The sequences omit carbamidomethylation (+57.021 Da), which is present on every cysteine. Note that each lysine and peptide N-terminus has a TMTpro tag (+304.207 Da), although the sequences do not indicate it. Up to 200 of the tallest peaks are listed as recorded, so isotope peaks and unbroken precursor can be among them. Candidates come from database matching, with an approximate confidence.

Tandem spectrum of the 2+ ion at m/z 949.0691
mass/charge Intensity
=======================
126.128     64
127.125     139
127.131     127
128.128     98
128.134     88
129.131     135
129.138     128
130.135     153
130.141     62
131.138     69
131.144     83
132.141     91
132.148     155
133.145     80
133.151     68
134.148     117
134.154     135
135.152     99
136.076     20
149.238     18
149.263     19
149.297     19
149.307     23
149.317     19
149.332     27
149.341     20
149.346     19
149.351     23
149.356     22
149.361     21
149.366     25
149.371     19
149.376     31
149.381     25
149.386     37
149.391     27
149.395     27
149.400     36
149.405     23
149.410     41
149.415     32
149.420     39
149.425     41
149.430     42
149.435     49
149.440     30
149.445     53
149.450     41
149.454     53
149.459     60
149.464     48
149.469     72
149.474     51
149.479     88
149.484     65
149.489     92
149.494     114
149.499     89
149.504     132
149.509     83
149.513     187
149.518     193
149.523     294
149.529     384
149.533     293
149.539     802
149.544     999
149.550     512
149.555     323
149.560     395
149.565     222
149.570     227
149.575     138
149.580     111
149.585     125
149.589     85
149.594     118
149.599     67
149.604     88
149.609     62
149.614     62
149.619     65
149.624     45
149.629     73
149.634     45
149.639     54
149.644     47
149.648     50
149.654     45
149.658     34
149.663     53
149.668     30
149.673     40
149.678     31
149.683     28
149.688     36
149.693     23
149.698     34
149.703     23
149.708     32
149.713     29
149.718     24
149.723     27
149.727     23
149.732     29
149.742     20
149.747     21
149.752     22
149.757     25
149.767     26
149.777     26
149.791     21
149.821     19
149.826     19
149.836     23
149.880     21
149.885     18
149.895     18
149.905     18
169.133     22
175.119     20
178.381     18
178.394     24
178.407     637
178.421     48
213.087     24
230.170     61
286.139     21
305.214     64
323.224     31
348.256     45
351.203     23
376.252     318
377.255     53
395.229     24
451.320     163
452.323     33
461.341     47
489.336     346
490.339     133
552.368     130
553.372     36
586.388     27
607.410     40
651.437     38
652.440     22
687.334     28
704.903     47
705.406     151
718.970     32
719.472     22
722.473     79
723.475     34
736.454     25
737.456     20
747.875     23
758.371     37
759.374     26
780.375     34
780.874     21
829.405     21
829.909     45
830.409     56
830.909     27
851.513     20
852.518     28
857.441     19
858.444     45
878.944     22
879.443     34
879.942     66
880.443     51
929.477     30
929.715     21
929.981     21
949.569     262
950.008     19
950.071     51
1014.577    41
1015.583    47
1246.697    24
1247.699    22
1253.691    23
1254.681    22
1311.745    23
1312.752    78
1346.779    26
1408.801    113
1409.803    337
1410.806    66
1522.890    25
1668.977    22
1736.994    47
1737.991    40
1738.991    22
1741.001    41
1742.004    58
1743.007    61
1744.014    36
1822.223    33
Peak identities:
m/z 451.320: y1
m/z 552.368: y2
m/z 651.437: y3
m/z 722.473: y4
m/z 851.513: y5
m/z 1014.577: y6
m/z 1311.745: y9
m/z 1408.801: y10
m/z 704.903: y10^2
m/z 376.252: b1
m/z 489.336: b2
m/z 586.388: b3
m/z 1246.697: b9
m/z 348.256: a1
m/z 461.341: a2
m/z 136.076: Imm-Y
m/z 305.214: tag ion
m/z 126.128: tag reporter
m/z 127.125: tag reporter
m/z 127.131: tag reporter
m/z 128.128: tag reporter
m/z 128.134: tag reporter
m/z 129.131: tag reporter
m/z 129.138: tag reporter
m/z 130.135: tag reporter
m/z 130.141: tag reporter
m/z 131.138: tag reporter
m/z 131.144: tag reporter
m/z 132.141: tag reporter
m/z 132.148: tag reporter
m/z 133.145: tag reporter
m/z 133.151: tag reporter
m/z 134.148: tag reporter
m/z 134.154: tag reporter
m/z 135.152: tag reporter
m/z 377.255: b1+i
m/z 452.323: y1+i
m/z 490.339: b2+i
m/z 553.372: y2+i
m/z 652.440: y3+i
m/z 723.475: y4+i
m/z 1015.583: y6+i
m/z 1247.699: b9+i
Peptide call: ALPPTVYEAVTK
Certainty: 0.80

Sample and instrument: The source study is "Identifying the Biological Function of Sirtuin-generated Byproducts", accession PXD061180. Taxonomy: Homo sapiens. Experimental condition: strain: HCT116; material: cell lysate; extract: soluble fraction after 48-58 °C heat gradient; multiplexed treatments: water control, O-acetyl-ADP-ribose, ADP-ribose, nicotinamide, NAD, AMP (1 mM each). Proteins were digested with trypsin. Instrument: Orbitrap Fusion Lumos (fragmentation by HCD).